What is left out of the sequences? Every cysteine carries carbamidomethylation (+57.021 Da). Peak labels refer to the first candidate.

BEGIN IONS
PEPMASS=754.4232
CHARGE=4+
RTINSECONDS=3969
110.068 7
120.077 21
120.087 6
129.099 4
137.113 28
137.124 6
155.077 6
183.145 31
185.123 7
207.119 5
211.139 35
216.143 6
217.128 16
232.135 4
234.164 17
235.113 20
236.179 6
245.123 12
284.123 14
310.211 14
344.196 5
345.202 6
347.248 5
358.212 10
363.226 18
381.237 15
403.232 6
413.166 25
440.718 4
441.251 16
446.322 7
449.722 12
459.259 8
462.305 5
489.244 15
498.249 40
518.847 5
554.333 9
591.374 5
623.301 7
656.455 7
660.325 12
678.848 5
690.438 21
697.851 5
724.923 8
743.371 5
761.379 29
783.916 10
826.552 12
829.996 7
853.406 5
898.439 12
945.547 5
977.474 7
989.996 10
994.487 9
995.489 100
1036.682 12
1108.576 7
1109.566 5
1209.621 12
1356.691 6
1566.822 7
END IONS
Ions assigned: 995.49 y8, 498.25 y8++, 761.38 y6, 413.17 int(PGEE), 690.44 b6, 363.23 b3-H2O, 381.24 b3, 489.24 y8-H2O++, 310.21 int(PLV), 284.12 int(PGE), 449.72 y7++, 898.44 y7, 826.55 b7, 1209.62 y10, 1036.68 b9, 358.21 int(FPL), 783.92 y13++, 990.00 y17++, 554.33 int(PFPLV), 459.26 int(PLFT), 724.92 b13++, 830.00 b15++, 446.32 int(PLVK[Label:13C(6)15N(2)]), 656.46 int(PLVK[Label:13C(6)15N(2)]PL), 623.30 int(PLPGEE), 1108.58 y9, 1566.82 y13, 977.47 y8-H2O, 403.23 y3, 1356.69 y11, 945.55 b17-NH3++, 462.31 b8++, 518.85 b9++, 678.85 y11++, 743.37 y6-H2O, 591.37 b5, 440.72 y7-H2O++
Candidates:
- K[Label:13C(6)15N(2)]PFPLVK[Label:13C(6)15N(2)]PLPGEEPLFTIPHTQEAFR[Label:13C(6)15N(4)] [near certain]
Modifications: a heavy SILAC label on K1, a heavy SILAC label on K7 and a heavy SILAC label on R26
Formula: C125[13C]18H218N26[15N]8O36
Precursor mass error: -0.1 ppm
Explained intensity: 62%
From protein: Tyrosine-protein kinase BAZ1B (BAZ1B, Q9UIG0)
Position in protein: 8-33
Organism: Homo sapiens
Stretches of unproven order: K1-F3, P4-L5, P10-E13, P14-L15, T21-E23, A24-R26

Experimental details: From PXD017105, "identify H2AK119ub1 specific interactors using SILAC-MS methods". Organism: Homo sapiens. Experimental condition: strain: HEK293T; material: nuclear extract pull-down; extract: mononucleosome pull-down, in-gel digest; bait: H2AK119ub1 mononucleosome and unmodified H2A mononucleosome mixed. The enzyme used for digestion was trypsin. Recorded with HCD fragmentation (instrument: Q Exactive).